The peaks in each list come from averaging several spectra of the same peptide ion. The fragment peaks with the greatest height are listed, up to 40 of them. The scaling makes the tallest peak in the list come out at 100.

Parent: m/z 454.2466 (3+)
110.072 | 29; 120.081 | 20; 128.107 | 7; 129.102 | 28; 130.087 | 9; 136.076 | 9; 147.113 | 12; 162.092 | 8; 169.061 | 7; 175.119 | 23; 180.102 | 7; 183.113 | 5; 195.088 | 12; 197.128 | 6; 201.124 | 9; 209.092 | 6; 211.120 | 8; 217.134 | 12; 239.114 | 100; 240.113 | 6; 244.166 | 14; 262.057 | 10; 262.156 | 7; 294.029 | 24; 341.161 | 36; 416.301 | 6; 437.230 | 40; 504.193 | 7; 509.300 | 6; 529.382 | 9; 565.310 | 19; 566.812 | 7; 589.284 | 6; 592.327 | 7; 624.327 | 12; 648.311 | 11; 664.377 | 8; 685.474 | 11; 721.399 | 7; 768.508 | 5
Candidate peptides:
1) IDDGQM(ox)GVILKR, probability 90%
Elemental formula: C57H101N17O19S; Bonds covered: 7 of 11; Protein: tRNA sulfurtransferase (thiI, P77718); Protein positions: 255-266; Species: Escherichia coli
Fragment annotation: 175.12 -> y1, 201.12 -> a2, 416.30 -> y3, 509.30 -> y9(2+), 529.38 -> y4, 566.81 -> y10(2+), 592.33 -> y11-CH4SO(2+), 624.33 -> y11(2+), 685.47 -> y6, 768.51 -> y7-CH4SO

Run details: organism=Escherichia coli. The fragments were produced by HCD.